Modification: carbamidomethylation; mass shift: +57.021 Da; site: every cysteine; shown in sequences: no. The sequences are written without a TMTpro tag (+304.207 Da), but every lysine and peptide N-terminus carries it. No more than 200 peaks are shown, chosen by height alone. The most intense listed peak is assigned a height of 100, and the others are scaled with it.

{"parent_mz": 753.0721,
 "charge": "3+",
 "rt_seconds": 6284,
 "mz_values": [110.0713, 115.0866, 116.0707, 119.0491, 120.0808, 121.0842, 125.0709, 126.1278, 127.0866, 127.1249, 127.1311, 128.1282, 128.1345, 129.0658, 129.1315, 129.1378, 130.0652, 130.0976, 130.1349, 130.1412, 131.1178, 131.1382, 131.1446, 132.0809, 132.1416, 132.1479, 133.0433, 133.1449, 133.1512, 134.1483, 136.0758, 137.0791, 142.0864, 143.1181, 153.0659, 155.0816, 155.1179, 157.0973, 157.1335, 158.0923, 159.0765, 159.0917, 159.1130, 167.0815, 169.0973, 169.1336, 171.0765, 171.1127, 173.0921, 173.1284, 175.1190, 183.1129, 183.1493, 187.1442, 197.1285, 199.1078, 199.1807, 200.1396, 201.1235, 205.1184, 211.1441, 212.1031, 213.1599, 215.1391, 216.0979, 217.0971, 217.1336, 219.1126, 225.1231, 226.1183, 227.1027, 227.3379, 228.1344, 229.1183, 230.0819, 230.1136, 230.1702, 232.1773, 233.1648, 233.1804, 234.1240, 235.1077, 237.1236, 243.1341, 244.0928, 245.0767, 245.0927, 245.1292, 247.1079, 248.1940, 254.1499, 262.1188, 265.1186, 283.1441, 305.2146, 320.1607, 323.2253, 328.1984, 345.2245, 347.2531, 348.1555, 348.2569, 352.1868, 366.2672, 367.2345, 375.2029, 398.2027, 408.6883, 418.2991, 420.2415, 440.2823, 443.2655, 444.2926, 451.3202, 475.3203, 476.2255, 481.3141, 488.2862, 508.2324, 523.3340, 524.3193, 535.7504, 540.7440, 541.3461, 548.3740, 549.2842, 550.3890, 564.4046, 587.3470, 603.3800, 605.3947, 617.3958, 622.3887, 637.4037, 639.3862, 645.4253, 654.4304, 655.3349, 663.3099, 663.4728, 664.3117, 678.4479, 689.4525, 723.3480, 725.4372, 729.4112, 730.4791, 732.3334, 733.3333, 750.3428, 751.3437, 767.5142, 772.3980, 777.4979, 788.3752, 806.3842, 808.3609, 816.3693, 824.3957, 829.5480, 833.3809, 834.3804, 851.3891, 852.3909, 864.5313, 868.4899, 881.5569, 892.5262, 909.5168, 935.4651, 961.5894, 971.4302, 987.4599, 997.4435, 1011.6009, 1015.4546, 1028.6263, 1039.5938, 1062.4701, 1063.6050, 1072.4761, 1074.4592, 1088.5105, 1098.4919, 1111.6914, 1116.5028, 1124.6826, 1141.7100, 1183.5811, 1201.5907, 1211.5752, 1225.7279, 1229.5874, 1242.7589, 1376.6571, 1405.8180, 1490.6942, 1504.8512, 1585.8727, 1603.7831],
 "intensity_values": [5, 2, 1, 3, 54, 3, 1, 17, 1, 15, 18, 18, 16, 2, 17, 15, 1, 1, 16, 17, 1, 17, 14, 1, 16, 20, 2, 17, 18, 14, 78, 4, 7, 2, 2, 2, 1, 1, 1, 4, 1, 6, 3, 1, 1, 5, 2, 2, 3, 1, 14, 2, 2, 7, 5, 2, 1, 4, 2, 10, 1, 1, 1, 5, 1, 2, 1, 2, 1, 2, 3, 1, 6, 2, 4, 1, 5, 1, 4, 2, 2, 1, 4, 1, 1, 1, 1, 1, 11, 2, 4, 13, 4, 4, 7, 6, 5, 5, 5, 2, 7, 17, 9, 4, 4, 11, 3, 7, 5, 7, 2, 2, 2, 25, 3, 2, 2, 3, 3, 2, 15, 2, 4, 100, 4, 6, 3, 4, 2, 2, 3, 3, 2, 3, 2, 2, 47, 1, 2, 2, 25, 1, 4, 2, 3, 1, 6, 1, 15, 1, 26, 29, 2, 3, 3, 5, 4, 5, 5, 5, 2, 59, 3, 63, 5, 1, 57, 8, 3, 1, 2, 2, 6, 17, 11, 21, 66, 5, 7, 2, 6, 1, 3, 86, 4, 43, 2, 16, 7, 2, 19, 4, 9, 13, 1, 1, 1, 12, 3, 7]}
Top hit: DEDSTYTLFNLIPVGLR (confidence 0.99)
Mods: only the fixed ones
Theoretical neutral mass: 2256.1963 Da
Error: -0.8 ppm
Intensity explained: 78%
Backbone bonds with an ion: 15 of 16
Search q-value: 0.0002
Protein match: Fibroblast growth factor 13 (Fgf13, Q9ERW3)
Taxon: Rattus norvegicus
Residues the ladder does not order: G15-L16
Peak identities: 175.1190 y1, 345.2245 y3, 444.2926 y4, 541.3461 y5, 654.4304 y6, 767.5142 y7, 881.5569 y8, 1028.6263 y9, 1141.7100 y10, 1242.7589 y11, 1405.8180 y12, 420.2415 b1, 549.2842 b2, 664.3117 b3, 751.3437 b4, 852.3909 b5, 1015.4546 b6, 1116.5028 b7, 1229.5874 b8, 1376.6571 b9, 1490.6942 b10, 1603.7831 b11, 158.0923 y1-NH3, 328.1984 y3-NH3, 524.3193 y5-NH3, 637.4037 y6-NH3, 864.5313 y8-NH3, 1011.6009 y9-NH3, 1124.6826 y10-NH3, 1225.7279 y11-NH3, 733.3333 b4-H2O, 834.3804 b5-H2O, 997.4435 b6-H2O, 1098.4919 b7-H2O, 1211.5752 b8-H2O, 723.3480 a4, 824.3957 a5, 987.4599 a6, 1088.5105 a7, 1201.5907 a8, 143.1181 int(GL-CO), 157.0973 int(VG), 169.1336 int(PV-CO), 171.1127 int(GL), 183.1493 int(IP-CO), 187.1442 int(TL-CO), 197.1285 int(PV), 200.1396 int(NL-CO), 211.1441 int(IP), 215.1391 int(TL), 228.1344 int(NL), 234.1240 int(FN-CO), 237.1236 int(TY-CO), 245.0767 int(ED), 247.1079 int(TY-H2O), 254.1499 int(PVG), 262.1188 int(FN), 265.1186 int(TY), 367.2345 int(IPVG), 375.2029 int(LFN), 488.2862 int(LFNL), 120.0808 imm(F), 136.0758 imm(Y), 305.2146 intact tag, 126.1278 reporter ion, 127.1249 reporter ion, 127.1311 reporter ion, 128.1282 reporter ion, 128.1345 reporter ion, 129.1315 reporter ion, 129.1378 reporter ion, 130.1349 reporter ion, 130.1412 reporter ion, 131.1382 reporter ion, 131.1446 reporter ion, 132.1416 reporter ion, 132.1479 reporter ion, 133.1449 reporter ion, 133.1512 reporter ion, 134.1483 reporter ion, 121.0842 imm(F) 13C, 137.0791 imm(Y) 13C

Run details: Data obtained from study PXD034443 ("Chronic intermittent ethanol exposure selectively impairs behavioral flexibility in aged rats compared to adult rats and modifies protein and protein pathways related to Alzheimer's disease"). The sample material stems from Rattus norvegicus. Experimental condition: material: hippocampus; time: young adult (8 weeks old at start); tmt mix: ethanol gavage and water gavage rats; fraction: 10. Proteolysis was carried out with trypsin. The instrument in this experiment was Q Exactive HF.